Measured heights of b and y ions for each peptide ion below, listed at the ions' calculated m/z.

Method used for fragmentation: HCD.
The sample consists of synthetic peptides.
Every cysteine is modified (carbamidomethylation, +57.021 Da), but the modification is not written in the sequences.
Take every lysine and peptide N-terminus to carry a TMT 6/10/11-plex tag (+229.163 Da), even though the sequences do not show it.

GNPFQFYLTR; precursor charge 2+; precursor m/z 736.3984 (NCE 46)
  MZ 175.1190 intensity 0.480 ion y1
  MZ 276.1666 intensity 0.080 ion y2
  MZ 287.1917 intensity 0.310 ion b1
  MZ 389.2507 intensity 0.060 ion y3
  MZ 401.2346 intensity 1.000 ion b2
  MZ 498.2874 intensity 0.140 ion b3
  MZ 552.3140 intensity 0.070 ion y4
  MZ 645.3558 intensity 0.360 ion b4
  MZ 699.3824 intensity 0.070 ion y5
  MZ 773.4144 intensity 0.430 ion b5
  MZ 827.4410 intensity 0.050 ion y6
  MZ 920.4828 intensity 0.100 ion b6
  MZ 974.5094 intensity 0.030 ion y7
  MZ 1071.5621 intensity 0.080 ion y8
  MZ 1083.5461 intensity 0.010 ion b7
  MZ 1185.6051 intensity 0.010 ion y9

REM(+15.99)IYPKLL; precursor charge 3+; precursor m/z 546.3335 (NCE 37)
  MZ 132.1019 intensity 0.070 ion y1
  MZ 193.6393 intensity 0.060 ion b1 2+
  MZ 245.1860 intensity 0.100 ion y2
  MZ 258.1606 intensity 0.140 ion b2 2+
  MZ 331.6783 intensity 0.120 ion b3 2+
  MZ 350.2520 intensity 0.140 ion y4 2+
  MZ 388.2203 intensity 0.070 ion b4 2+
  MZ 431.7836 intensity 0.050 ion y5 2+
  MZ 469.7520 intensity 0.150 ion b5 2+
  MZ 515.3139 intensity 0.030 ion b2
  MZ 518.2784 intensity 0.020 ion b6 2+
  MZ 602.4438 intensity 0.160 ion y3
  MZ 696.9073 intensity 0.020 ion b7 2+
  MZ 699.4966 intensity 1.000 ion y4
  MZ 775.4333 intensity 0.030 ion b4
  MZ 862.5599 intensity 0.120 ion y5
  MZ 938.4967 intensity 0.040 ion b5
  MZ 975.6440 intensity 0.020 ion y6

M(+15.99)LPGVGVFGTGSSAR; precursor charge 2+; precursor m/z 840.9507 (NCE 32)
  MZ 175.1190 intensity 0.170 ion y1
  MZ 246.1561 intensity 0.020 ion y2
  MZ 333.1881 intensity 0.020 ion y3
  MZ 377.2056 intensity 0.400 ion b1
  MZ 420.2201 intensity 0.010 ion y4
  MZ 477.2416 intensity 0.050 ion y5
  MZ 490.2897 intensity 0.370 ion b2
  MZ 578.2892 intensity 0.020 ion y6
  MZ 587.3424 intensity 0.010 ion b3
  MZ 596.3094 intensity 0.070 ion y13 2+
  MZ 635.3107 intensity 0.060 ion y7
  MZ 644.3639 intensity 0.030 ion b4
  MZ 652.8515 intensity 0.050 ion y14 2+
  MZ 743.4323 intensity 0.070 ion b5
  MZ 782.3792 intensity 0.100 ion y8
  MZ 800.4538 intensity 0.140 ion b6
  MZ 881.4476 intensity 0.040 ion y9
  MZ 899.5222 intensity 0.070 ion b7
  MZ 938.4690 intensity 0.200 ion y10
  MZ 1037.5375 intensity 0.030 ion y11
  MZ 1046.5906 intensity 0.040 ion b8
  MZ 1094.5588 intensity 0.080 ion y12
  MZ 1191.6117 intensity 1.000 ion y13
  MZ 1204.6598 intensity 0.020 ion b10
  MZ 1304.6957 intensity 0.200 ion y14
  MZ 1506.7823 intensity 0.030 ion b14

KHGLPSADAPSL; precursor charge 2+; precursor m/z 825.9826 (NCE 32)
  MZ 219.1339 intensity 0.060 ion y2
  MZ 316.1867 intensity 0.320 ion y3
  MZ 387.2238 intensity 0.040 ion y4
  MZ 539.8423 intensity 0.060 ion b6 2+
  MZ 575.3608 intensity 0.080 ion b7 2+
  MZ 587.4281 intensity 0.090 ion b1
  MZ 632.8743 intensity 1.000 ion b8 2+
  MZ 668.3929 intensity 0.510 ion b9 2+
  MZ 716.9193 intensity 0.070 ion b10 2+
  MZ 724.4870 intensity 0.060 ion b2
  MZ 757.3727 intensity 0.050 ion y8
  MZ 760.4353 intensity 0.060 ion b11 2+
  MZ 781.5085 intensity 0.080 ion b3
  MZ 894.5925 intensity 0.210 ion b4
  MZ 1064.5371 intensity 0.010 ion y11
  MZ 1149.7145 intensity 0.010 ion b7
  MZ 1264.7413 intensity 0.120 ion b8
  MZ 1335.7786 intensity 0.110 ion b9

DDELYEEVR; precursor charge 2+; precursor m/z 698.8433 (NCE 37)
  MZ 175.1190 intensity 0.680 ion y1
  MZ 274.1874 intensity 1.000 ion y2
  MZ 345.1971 intensity 0.210 ion b1
  MZ 403.2299 intensity 0.230 ion y3
  MZ 460.2241 intensity 0.490 ion b2
  MZ 532.2725 intensity 0.050 ion y4
  MZ 589.2667 intensity 0.540 ion b3
  MZ 695.3359 intensity 0.110 ion y5
  MZ 702.3508 intensity 0.780 ion b4
  MZ 808.4199 intensity 0.200 ion y6
  MZ 865.4141 intensity 0.480 ion b5
  MZ 937.4625 intensity 0.420 ion y7
  MZ 994.4567 intensity 0.520 ion b6
  MZ 1052.4895 intensity 0.330 ion y8
  MZ 1123.4993 intensity 0.500 ion b7

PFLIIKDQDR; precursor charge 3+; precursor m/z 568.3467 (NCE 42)
  MZ 175.1190 intensity 1.000 ion y1
  MZ 290.1459 intensity 0.050 ion y2
  MZ 327.2230 intensity 0.020 ion b1
  MZ 418.2045 intensity 0.880 ion y3
  MZ 445.7483 intensity 0.030 ion y5 2+
  MZ 474.2914 intensity 0.440 ion b2
  MZ 502.2903 intensity 0.060 ion y6 2+
  MZ 533.2314 intensity 0.090 ion y4
  MZ 558.8323 intensity 0.090 ion y7 2+
  MZ 585.9044 intensity 0.100 ion b6 2+
  MZ 587.3754 intensity 0.550 ion b3
  MZ 615.3744 intensity 0.080 ion y8 2+
  MZ 643.4178 intensity 0.370 ion b7 2+
  MZ 688.9086 intensity 0.080 ion y9 2+
  MZ 700.4595 intensity 0.310 ion b4
  MZ 707.4471 intensity 0.030 ion b8 2+
  MZ 764.9606 intensity 0.200 ion b9 2+
  MZ 813.5436 intensity 0.100 ion b5
  MZ 890.4893 intensity 0.070 ion y5
  MZ 1003.5734 intensity 0.100 ion y6
  MZ 1116.6575 intensity 0.070 ion y7
  MZ 1229.7415 intensity 0.050 ion y8
  MZ 1376.8099 intensity 0.040 ion y9

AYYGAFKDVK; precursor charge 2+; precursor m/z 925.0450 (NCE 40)
  MZ 301.2073 intensity 1.000 ion b1
  MZ 376.2757 intensity 0.620 ion y1
  MZ 464.2707 intensity 0.690 ion b2
  MZ 475.3441 intensity 0.930 ion y2
  MZ 547.8524 intensity 0.040 ion y5 2+
  MZ 583.3709 intensity 0.030 ion y6 2+
  MZ 590.3711 intensity 0.250 ion y3
  MZ 611.8817 intensity 0.050 ion y7 2+
  MZ 627.3340 intensity 0.260 ion b3
  MZ 684.3555 intensity 0.360 ion b4
  MZ 687.8765 intensity 0.270 ion b8 2+
  MZ 693.4133 intensity 0.040 ion y8 2+
  MZ 737.4108 intensity 0.040 ion b9 2+
  MZ 755.3926 intensity 0.320 ion b5
  MZ 774.9449 intensity 0.080 ion y9 2+
  MZ 902.4610 intensity 0.140 ion b6
  MZ 947.6290 intensity 0.170 ion y4
  MZ 1094.6974 intensity 0.140 ion y5
  MZ 1165.7345 intensity 0.080 ion y6
  MZ 1222.7560 intensity 0.180 ion y7
  MZ 1259.7189 intensity 0.070 ion b7
  MZ 1374.7458 intensity 0.360 ion b8
  MZ 1385.8193 intensity 0.070 ion y8
  MZ 1548.8827 intensity 0.070 ion y9

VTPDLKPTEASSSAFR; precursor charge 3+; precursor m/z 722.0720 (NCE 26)
  MZ 175.1190 intensity 0.090 ion y1
  MZ 329.2386 intensity 0.150 ion b1
  MZ 430.2863 intensity 0.110 ion b2
  MZ 526.7540 intensity 0.020 ion y10 2+
  MZ 556.8576 intensity 0.560 ion b6 2+
  MZ 605.3840 intensity 0.010 ion b7 2+
  MZ 642.3660 intensity 0.580 ion b4
  MZ 654.3206 intensity 0.010 ion y6
  MZ 655.9078 intensity 0.020 ion b8 2+
  MZ 705.3829 intensity 0.040 ion y11 2+
  MZ 720.4291 intensity 0.100 ion b9 2+
  MZ 725.3577 intensity 0.050 ion y7
  MZ 755.4501 intensity 0.020 ion b5
  MZ 755.9477 intensity 0.030 ion b10 2+
  MZ 761.9250 intensity 1.000 ion y12 2+
  MZ 799.4637 intensity 0.020 ion b11 2+
  MZ 842.9797 intensity 0.020 ion b12 2+
  MZ 867.9648 intensity 0.110 ion y14 2+
  MZ 886.4957 intensity 0.010 ion b13 2+
  MZ 918.4886 intensity 0.130 ion y15 2+
  MZ 922.0143 intensity 0.060 ion b14 2+
  MZ 995.5485 intensity 0.080 ion b15 2+
  MZ 1052.5007 intensity 0.130 ion y10